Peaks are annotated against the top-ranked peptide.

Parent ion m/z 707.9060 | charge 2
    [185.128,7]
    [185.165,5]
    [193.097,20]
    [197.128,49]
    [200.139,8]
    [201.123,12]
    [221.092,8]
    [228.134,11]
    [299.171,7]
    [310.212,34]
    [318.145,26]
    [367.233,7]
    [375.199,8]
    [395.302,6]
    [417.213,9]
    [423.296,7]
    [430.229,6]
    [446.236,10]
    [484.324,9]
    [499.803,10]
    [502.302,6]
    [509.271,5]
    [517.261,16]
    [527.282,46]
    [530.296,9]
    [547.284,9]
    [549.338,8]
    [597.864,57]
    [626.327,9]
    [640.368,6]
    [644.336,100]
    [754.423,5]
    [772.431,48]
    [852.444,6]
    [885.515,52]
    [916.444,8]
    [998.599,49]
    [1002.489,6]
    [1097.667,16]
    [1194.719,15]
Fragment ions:
- a(2), 193.097
- internal-PV, 197.128
- b(2), 221.092
- internal-PVI, 310.212
- b(3), 318.145
- y(5), 375.199
- b(4), 417.213
- internal-PVII, 423.296
- y(6), 446.236
- y(11)++, 499.803
- a(5), 502.302
- b(5), 530.296
- y(7), 547.284
- y(12)++, 549.338
- y(13)++, 597.864
- y(8)-H2O, 626.327
- y(8), 644.336
- y(9)-H2O, 754.423
- y(9), 772.431
- y(10), 885.515
- y(11), 998.599
- y(12), 1097.667
- y(13), 1194.719
Sequences that fit:
  GYPVIIKPTAGGGGK [high]
Chemical formula: C65H107N17O18
Share of listed intensity explained: 77%
Protein match: Biotin carboxylase (accC, Q8KG13)
Precursor neutral mass: 1413.797 Da
Termini: one end was not made by the enzyme
Residues the ladder does not order: G1-Y2, G11-K15

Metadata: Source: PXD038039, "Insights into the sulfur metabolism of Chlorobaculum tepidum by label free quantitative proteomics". Sample organism: Chlorobaculum tepidum TLS. Sample details: material: whole cell lysate; time: 40 hours post incubation. Protease: trypsin. The fragmentation method was HCD.